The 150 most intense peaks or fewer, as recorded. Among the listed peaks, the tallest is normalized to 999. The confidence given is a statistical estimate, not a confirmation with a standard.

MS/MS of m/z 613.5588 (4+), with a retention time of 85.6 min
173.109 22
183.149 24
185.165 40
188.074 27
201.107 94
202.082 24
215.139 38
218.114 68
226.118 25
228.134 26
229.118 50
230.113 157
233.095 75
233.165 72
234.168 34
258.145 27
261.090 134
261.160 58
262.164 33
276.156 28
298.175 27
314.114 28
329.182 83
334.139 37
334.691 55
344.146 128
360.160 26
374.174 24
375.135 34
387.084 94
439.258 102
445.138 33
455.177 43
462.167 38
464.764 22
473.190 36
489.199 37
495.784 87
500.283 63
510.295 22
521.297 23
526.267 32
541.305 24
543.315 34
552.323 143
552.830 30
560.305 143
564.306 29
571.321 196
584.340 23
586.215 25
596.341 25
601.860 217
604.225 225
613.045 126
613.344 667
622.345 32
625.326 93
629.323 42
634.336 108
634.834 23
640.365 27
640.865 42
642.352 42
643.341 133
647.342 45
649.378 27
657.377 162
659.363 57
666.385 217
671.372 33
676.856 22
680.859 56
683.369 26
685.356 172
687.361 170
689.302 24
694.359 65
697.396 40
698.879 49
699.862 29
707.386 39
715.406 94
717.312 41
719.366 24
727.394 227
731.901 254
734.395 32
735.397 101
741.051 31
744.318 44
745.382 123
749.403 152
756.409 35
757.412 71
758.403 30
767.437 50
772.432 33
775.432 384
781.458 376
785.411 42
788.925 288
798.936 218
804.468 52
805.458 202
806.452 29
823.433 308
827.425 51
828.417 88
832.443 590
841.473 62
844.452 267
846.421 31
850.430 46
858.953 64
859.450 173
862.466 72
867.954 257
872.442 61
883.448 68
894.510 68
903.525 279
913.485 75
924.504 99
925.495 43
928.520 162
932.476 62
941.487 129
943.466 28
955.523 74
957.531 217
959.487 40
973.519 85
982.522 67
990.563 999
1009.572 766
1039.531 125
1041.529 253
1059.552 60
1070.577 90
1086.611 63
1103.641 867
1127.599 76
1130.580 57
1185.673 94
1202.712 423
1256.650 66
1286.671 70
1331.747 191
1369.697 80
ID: MEIDDLASNMEVISKSKGNLEK (prob. 0.99)
Formula: C102H175N27O38S2 | Calculated monoisotopic mass: 2450.2033 Da | Intensity explained: 46% | Bond coverage: 16 of 21 | Source protein: Myosin-1 (Myh1, Q5SX40) | Location: 1233-1254 | Organism: Mus musculus | Measured neutral mass: 2450.206 Da | Stretches of unproven order: M1-E2, S16-K17, G18-L20, E21-K22
Annotated peaks: 990.563 y9, 1103.641 y10, 832.443 y15(2+), 1202.712 y11, 775.432 y7, 823.433 y15-H2O(2+), 788.925 y14(2+), 903.525 y8, 867.954 y16(2+), 731.901 y13(2+), 604.225 b5, 601.860 y11(2+), 666.385 y12(2+), 1331.747 y12, 859.450 y16-NH3(2+), 657.377 y12-H2O(2+), 560.305 y5, 552.323 y10(2+), 261.090 b2, 344.146 int. IDD, 1039.531 y19(2+), 924.504 y17(2+), 1185.673 y11-NH3, 495.784 y9(2+), 973.519 y9-NH3, 233.095 a2, 757.412 y7-H2O, 858.953 y16-H2O(2+), 1086.611 y10-NH3, 229.118 int. ID, 717.312 b6, 462.167 int. SNME, 489.199 b4, 473.190 int. EIDD, 543.315 y10-H2O(2+), 375.135 int. NME, 671.372 y6-NH3, 552.830 y10(2+) 13C, 758.403 y7-NH3, 276.156 y2, 258.145 y2-H2O, 360.160 int. MEV, 228.134 int. NL, 586.215 b5-H2O, 202.082 int. SN, 374.174 b3

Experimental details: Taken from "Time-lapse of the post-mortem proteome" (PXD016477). Taxon: Mus musculus. Recorded for this sample: strain: CBB6F1; material: mandible (dentary); genotype: wild type; treatment: post-mortem at 21 °C; time: 24 h post-mortem. Proteins were digested with trypsin. Recorded on Q Exactive.